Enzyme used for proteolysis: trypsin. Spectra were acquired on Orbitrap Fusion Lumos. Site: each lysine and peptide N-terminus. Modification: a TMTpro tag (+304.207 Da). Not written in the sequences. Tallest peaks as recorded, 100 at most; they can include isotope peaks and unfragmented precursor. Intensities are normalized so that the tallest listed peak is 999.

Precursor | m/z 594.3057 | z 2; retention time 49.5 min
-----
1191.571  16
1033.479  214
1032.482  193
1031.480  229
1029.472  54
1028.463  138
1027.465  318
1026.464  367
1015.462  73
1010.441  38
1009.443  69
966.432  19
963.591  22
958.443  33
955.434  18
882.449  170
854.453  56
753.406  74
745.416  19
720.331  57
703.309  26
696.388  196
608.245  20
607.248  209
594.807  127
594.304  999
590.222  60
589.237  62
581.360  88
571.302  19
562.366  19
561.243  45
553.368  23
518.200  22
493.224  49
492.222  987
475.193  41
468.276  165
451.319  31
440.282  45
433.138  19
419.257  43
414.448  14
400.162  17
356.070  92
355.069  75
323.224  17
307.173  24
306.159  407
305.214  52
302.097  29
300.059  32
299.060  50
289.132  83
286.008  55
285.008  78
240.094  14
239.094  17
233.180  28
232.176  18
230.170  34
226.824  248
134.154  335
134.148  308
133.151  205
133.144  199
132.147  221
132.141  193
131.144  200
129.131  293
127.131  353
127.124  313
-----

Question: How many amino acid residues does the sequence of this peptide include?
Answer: Length: 7 residues.

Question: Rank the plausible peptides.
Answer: YLN[Deamidated]GEMR
ID confidence: confident, 99%

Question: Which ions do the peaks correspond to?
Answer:
ion	m/z
reporter ion	127.124
reporter ion	127.131
reporter ion	129.131
reporter ion	131.144
reporter ion	132.141
reporter ion	132.147
reporter ion	133.144
reporter ion	133.151
reporter ion	134.148
reporter ion	134.154
y2-NH3	289.132
int. N[Deamidated]GE	302.097
whole tag	305.214
y2	306.159
int. N[Deamidated]GEM	433.138
a1	440.282
b1	468.276
y4-NH3	475.193
y4	492.222
y4+i	493.224
a2	553.368
b2	581.360
y5-H2O	589.237
y5-NH3	590.222
parent^2	594.304
parent^2+i	594.807
y5	607.248
b3	696.388
y6-NH3	703.309
y6	720.331
b4	753.406
a5	854.453
b5	882.449

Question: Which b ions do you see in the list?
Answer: b1, b2, b3, b4 and b5.

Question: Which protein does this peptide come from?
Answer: UvrABC system protein A (B9G79_07030, A0A1Z3N784), residues 518 to 524; number of other genes with the same peptide: 1.